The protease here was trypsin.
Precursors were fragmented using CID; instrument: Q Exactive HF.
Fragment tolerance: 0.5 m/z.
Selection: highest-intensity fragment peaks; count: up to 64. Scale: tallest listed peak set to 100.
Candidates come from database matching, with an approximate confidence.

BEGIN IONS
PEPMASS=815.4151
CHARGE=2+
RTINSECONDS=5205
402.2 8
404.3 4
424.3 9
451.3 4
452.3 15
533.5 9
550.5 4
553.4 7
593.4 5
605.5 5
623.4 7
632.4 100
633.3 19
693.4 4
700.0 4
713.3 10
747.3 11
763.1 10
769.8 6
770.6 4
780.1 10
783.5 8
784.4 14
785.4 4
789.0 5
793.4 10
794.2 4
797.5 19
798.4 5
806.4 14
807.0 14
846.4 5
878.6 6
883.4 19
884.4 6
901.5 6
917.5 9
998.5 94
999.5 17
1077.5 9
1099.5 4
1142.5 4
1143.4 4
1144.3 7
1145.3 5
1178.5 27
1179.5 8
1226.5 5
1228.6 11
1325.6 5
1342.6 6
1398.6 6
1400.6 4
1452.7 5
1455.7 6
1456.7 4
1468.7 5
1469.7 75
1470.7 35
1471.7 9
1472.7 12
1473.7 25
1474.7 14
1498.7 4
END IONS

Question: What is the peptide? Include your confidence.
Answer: (tmtpro)-FTC(cam)AVDTENIR [0.99]

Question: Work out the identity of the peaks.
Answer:
- 402.2: y(3)
- 424.3: a(1)
- 452.3: b(1)
- 553.4: b(2)
- 632.4: y(5)
- 633.3: y(5) iso1
- 713.3: b(3)
- 747.3: y(6)
- 784.4: b(4)
- 785.4: b(4) iso1
- 806.4: precursor-H2O 2+
- 846.4: y(7)
- 883.4: b(5)
- 884.4: b(5) iso1
- 917.5: y(8)
- 998.5: b(6)
- 999.5: b(6) iso1
- 1077.5: y(9)
- 1099.5: b(7)
- 1178.5: y(10)
- 1179.5: y(10) iso1
- 1228.6: b(8)
- 1325.6: b(9)-NH3
- 1342.6: b(9)
- 1455.7: b(10)
- 1456.7: b(10) iso1

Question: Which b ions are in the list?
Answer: b1, b2, b3, b4, b5, b6, b7, b8, b9 and b10.

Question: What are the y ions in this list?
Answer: y3, y5, y6, y7, y8, y9 and y10.